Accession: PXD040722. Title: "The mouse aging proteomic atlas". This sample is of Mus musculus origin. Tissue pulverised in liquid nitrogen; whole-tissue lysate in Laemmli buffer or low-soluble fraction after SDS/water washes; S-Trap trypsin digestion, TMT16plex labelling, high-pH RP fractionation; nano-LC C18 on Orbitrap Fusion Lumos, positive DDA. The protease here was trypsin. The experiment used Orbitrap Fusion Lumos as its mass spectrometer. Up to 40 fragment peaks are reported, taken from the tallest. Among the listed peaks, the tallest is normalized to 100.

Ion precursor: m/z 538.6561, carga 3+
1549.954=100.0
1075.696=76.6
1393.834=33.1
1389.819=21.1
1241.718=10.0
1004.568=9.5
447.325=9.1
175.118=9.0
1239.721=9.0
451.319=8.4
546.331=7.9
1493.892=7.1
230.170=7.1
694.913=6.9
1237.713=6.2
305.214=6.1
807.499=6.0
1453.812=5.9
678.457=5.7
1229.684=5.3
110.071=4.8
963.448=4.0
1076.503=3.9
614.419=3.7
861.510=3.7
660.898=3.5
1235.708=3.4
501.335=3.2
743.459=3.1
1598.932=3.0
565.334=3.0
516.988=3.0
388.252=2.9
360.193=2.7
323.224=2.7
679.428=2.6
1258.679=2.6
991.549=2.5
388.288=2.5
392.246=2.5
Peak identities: 175.118 = y1; 678.457 = y3; 807.499 = y4; 565.334 = b2; 501.335 = b2-CH4SO; 614.419 = b3-CH4SO; 743.459 = b4-CH4SO; 305.214 = tag ion
Candidate sequences:
  [+304.2071]-M[+15.9949]IIEEAK[+304.2071]R 0.90
Mods: a TMTpro tag on the N-terminus, oxidation on M1 and a TMTpro tag on K7
Formula: C58[13C]14H126N14[15N]4O20S
Calculated monoisotopic mass: 1612.9468 Da
Error: -0.2 ppm
Matched intensity: 10%
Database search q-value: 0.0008